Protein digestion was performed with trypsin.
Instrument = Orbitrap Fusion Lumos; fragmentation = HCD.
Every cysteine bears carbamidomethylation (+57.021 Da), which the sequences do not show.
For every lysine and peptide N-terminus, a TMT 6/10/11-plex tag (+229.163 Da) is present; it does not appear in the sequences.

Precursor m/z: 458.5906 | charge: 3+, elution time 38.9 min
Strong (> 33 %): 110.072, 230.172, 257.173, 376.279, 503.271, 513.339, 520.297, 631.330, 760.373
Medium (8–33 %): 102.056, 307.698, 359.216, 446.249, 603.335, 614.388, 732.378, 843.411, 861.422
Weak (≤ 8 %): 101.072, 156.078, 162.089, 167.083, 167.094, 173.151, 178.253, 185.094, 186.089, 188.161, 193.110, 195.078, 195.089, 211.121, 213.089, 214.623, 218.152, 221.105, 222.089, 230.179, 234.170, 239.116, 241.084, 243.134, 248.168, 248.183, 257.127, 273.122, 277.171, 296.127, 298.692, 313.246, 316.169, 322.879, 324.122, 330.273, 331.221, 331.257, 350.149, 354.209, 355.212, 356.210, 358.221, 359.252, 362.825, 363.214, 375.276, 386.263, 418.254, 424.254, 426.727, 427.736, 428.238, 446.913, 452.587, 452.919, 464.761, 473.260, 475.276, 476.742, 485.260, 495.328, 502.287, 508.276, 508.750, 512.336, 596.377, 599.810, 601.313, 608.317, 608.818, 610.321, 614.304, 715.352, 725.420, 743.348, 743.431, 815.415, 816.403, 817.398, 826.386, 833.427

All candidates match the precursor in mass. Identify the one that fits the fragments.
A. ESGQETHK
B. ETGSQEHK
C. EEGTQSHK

It's A: ESGQETHK. Matched b and y fragment ions: 14 for A, 7 for B and 6 for C.

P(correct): 0.99
Interpreted peaks:
ion	m/z
y1+	376.279
y2+	513.339
y2++	257.173
y3+	614.388
y3++	307.698
y4+	743.431
y6++	464.761
y7++	508.276
b1+	359.216
b2+	446.249
b3+	503.271
b4+	631.330
b5+	760.373
b6+	861.422
y1-NH3+	359.252
y2-H2O+	495.328
y3-H2O+	596.377
y3-H2O++	298.692
y4-H2O+	725.420
y4-H2O++	363.214
y5-NH3++	427.736
b2-H2O+	428.238
b3-H2O+	485.260
b4-NH3+	614.304
b5-NH3+	743.348
b6-H2O+	843.411
a1+	331.221
a2+	418.254
a3+	475.276
a4+	603.335
a5+	732.378
a6+	833.427
precursor-H2O+++	452.587
precursor-NH3+++	452.919
int. GQ	186.089
int. TH-CO	211.121
int. TH-H2O	221.105
int. TH	239.116
int. SGQ	273.122
Q immonium	101.072
E immonium	102.056
H immonium	110.072
tag ion	230.172